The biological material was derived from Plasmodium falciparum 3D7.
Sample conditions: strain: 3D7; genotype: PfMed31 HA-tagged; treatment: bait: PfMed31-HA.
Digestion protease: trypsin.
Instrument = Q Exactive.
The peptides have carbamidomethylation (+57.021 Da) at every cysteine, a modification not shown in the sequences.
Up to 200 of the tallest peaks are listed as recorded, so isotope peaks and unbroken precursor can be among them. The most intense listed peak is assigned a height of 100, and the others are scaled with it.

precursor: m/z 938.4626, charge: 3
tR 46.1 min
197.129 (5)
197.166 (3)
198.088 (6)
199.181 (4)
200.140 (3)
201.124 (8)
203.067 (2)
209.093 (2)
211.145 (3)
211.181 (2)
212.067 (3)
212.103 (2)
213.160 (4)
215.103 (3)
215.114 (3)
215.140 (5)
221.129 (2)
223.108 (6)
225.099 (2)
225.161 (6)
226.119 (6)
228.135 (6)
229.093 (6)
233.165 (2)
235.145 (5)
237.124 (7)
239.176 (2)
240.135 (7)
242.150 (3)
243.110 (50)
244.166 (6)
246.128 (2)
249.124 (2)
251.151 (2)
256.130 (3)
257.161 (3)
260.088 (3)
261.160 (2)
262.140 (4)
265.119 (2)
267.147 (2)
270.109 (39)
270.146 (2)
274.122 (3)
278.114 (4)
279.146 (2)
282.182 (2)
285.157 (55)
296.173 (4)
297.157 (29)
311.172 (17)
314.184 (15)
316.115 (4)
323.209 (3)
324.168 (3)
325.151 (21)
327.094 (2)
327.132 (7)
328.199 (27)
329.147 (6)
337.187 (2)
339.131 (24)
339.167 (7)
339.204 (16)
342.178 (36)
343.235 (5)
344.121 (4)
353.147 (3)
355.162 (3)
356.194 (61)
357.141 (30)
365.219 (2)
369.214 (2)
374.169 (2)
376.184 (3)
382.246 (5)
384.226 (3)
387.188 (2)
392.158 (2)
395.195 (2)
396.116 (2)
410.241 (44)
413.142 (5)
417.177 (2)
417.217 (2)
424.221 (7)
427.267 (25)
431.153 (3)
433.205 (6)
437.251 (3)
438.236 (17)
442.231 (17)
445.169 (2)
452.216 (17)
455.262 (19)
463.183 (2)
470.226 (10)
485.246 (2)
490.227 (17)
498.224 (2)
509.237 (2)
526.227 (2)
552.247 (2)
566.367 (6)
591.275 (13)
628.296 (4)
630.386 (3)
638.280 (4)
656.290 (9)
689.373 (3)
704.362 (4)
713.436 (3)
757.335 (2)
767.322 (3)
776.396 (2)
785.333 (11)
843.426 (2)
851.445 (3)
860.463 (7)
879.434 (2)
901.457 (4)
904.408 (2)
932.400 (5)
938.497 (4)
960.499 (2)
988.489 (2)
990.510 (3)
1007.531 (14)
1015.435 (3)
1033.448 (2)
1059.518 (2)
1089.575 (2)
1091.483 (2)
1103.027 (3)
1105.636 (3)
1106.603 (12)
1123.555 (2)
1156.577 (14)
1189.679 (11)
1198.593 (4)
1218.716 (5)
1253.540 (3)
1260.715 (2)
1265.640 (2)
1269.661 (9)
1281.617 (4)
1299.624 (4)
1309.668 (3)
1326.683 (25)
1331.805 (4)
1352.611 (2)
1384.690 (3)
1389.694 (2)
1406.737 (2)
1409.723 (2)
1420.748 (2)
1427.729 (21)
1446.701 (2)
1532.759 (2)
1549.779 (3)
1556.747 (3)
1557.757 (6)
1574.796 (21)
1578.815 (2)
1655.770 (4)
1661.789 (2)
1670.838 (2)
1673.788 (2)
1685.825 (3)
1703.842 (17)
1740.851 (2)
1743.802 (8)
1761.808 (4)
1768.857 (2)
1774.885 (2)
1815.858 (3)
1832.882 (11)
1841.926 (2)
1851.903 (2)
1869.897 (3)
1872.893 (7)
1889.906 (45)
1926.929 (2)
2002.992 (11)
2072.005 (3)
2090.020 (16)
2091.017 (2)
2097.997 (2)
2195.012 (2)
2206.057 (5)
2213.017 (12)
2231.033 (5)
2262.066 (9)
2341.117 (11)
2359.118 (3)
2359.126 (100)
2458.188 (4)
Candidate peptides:
* IGNAVPGDSIGEEFTGYVFRITGGNDK - 99%
Theoretical neutral mass: 2812.3668 Da
Bonds covered: 23 of 26
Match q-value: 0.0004
Taxon: Plasmodium falciparum
Annotation: [(243.110, "int(GNA)"), (257.161, "a3"), (260.088, "int(GDS)"), (262.140, "y2"), (267.147, "b3-H2O"), (270.109, "int(PGD)"), (285.157, "b3"), (316.115, "int(GEE)"), (328.199, "a4"), (339.167, "b4-NH3"), (342.178, "int(GNAV)"), (356.194, "b4"), (357.141, "int(PGDS)"), (376.184, "y3"), (387.188, "int(SIGE)"), (427.267, "a5"), (433.205, "y4"), (437.251, "b5-H2O"), (438.236, "b5-NH3"), (455.262, "b5"), (463.183, "int(GEEF)"), (470.226, "int(PGDSI)"), (490.227, "y5"), (591.275, "y6"), (704.362, "y7"), (843.426, "y8-NH3"), (860.463, "y8"), (990.510, "y9-NH3"), (1007.531, "y9"), (1089.575, "y10-NH3"), (1103.027, "y20^2"), (1106.603, "y10"), (1269.661, "y11"), (1309.668, "y12-NH3"), (1326.683, "y12"), (1409.723, "y13-H2O"), (1427.729, "y13"), (1574.796, "y14"), (1685.825, "y15-H2O"), (1703.842, "y15"), (1815.858, "y16-NH3"), (1832.882, "y16"), (1872.893, "y17-NH3"), (1889.906, "y17"), (2002.992, "y18"), (2072.005, "y19-H2O"), (2090.020, "y19"), (2091.017, "y19 isotope"), (2262.066, "y21"), (2341.117, "y22-H2O"), (2359.118, "y22"), (2458.188, "y23")]
Likely interfering peptide: NNDSIILSFQISSLPVK/2 at m/z 938.01, with b2 229.093, y3 343.235, b3 344.121, b4 431.153, y6 630.386, y11 1218.716